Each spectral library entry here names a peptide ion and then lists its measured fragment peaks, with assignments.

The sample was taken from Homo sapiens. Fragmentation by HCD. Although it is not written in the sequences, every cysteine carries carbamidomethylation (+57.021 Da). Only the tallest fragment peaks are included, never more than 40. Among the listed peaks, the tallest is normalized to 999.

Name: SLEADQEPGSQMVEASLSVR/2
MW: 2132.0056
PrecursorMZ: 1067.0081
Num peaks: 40
155.08 42 int. PG
173.13 398 a2
175.12 108 y1
183.08 41 int. EA-H2O
201.09 35 int. EA
201.12 223 b2
213.09 77
240.10 36 int. QE-H2O
241.08 81
243.13 35 int. LE
244.09 109 int. DQ
258.11 109 int. QE
298.10 138
312.16 83 b3-H2O
315.13 84 int. ADQ
330.17 112 b3
356.11 78
361.22 172 y3
373.13 43 int. DQE
401.20 35 b4
426.16 41
441.20 40
444.17 92 int. EADQ
474.30 117 y4
516.23 45 b5
561.33 271 y5
632.37 304 y6
644.29 37 b6
680.85 126 y13 2+
681.35 128 y13 2+ 13C
755.32 119 b7-H2O
761.41 376 y7
773.33 115 b7
860.48 197 y8
991.52 181 y9
1119.59 76 y10
1360.69 999 y13
1489.72 86 y14
1490.74 108 y14 13C
1491.72 34
Confidence: secure, 99%

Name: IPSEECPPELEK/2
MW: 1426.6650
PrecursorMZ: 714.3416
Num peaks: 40
110.07 47
120.08 131
129.10 130 y1-H2O
130.09 156 y1-NH3
136.08 124
147.11 250 y1
157.10 53 int. PS-CO
159.08 106
183.15 130 a2
185.09 109 int. PS
211.14 114 b2
217.08 38 int. SE
219.15 127
228.13 51
243.13 36 int. EL
258.14 117 y2-H2O
276.15 81 y2
296.12 41 int. PSE-H2O
314.13 49 int. PSE
389.24 86 y3
417.16 36
443.17 90 int. PSEE
566.28 42 int. PPELE
603.20 129 int. PSEEC
615.33 36 y5
635.82 35
649.30 81 y11-NH3 2+
657.80 999 y11 2+
712.27 35
712.39 566 y6
716.29 94 b6
770.37 100
872.41 220 y7
984.45 46 y8-NH3
1001.45 115 y8
1039.43 79 b9
1040.45 36
1130.49 103 y9
1217.54 335 y10
1314.57 117 y11
Confidence: secure, 99%